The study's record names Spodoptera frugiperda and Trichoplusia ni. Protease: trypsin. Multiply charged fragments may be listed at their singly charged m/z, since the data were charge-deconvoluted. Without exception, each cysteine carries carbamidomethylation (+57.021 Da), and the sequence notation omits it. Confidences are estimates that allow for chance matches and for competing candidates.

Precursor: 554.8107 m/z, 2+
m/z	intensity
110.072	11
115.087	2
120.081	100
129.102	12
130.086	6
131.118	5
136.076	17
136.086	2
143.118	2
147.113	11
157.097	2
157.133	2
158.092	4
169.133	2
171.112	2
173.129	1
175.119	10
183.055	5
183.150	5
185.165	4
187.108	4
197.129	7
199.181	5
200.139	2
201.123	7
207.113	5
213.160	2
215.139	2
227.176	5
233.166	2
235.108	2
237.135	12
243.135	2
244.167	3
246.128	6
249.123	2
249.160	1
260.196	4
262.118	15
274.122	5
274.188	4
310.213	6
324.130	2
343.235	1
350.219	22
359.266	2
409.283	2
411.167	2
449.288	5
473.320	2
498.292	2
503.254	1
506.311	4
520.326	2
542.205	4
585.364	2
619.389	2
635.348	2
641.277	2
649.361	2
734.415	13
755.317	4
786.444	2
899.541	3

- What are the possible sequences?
  FNLEFLAVR (0.95)

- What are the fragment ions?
  immonium F = 120.081, b2 = 262.118, y6 = 734.415, y1 = 175.119, y2 = 274.188, y1-NH3 = 158.092

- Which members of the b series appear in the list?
  b2.